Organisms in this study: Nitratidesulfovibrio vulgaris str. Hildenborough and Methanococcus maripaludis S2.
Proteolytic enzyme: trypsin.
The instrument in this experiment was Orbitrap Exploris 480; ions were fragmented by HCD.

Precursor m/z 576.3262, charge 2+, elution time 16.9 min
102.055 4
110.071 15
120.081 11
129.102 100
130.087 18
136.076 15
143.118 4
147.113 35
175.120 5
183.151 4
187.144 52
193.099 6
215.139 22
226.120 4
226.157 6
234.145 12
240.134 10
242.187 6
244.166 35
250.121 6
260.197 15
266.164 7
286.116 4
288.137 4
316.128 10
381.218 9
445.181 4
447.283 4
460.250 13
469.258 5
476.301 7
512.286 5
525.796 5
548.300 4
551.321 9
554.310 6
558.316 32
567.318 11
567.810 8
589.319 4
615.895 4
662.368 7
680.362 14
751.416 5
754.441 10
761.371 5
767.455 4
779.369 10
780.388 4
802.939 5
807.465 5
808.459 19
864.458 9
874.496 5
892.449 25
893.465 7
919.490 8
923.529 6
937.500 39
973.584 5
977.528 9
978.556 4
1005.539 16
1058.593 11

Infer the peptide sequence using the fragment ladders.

In neutral form, the 2+ precursor at m/z 576.3262 has a mass of 1150.638 Da.

For the y series, read from the C-terminus and start from water plus a proton (19.018):
y1 147.113: +128.095 = K
y2 234.145: +87.032 = S
y3 381.218: +147.073 = F
y5 551.321: +170.103 = a gap, perhaps A + V, or G + L/I
y6 680.362: +129.041 = E
y7 808.459: +128.097 = K
y8 937.500: +129.041 = E
The last y ion falls 214.15 short of MH+, which corresponds to a gap, perhaps L/I + T

From these steps alone: [214.15 Da]EKE[170.103 Da]FSK.

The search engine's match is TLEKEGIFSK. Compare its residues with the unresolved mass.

The gap of 214.15 is TL, calculated 214.132.
The gap of 170.103 is GI, calculated 170.106.
The peptide's calculated mass is 1150.623 Da.

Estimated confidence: fairly confident
Peak labels: {"147.113": "y(1)", "234.145": "y(2)", "381.218": "y(3)", "551.321": "y(5)", "680.362": "y(6)", "808.459": "y(7)", "937.500": "y(8)", "469.258": "y(8)++", "525.796": "y(9)++", "215.139": "b(2)", "129.102": "y(1)-H2O", "130.087": "y(1)-NH3", "919.490": "y(8)-H2O", "460.250": "y(8)-H2O++", "187.144": "a(2)", "567.318": "prec-H2O++", "567.810": "prec-NH3++", "102.055": "immonium E", "120.081": "immonium F"}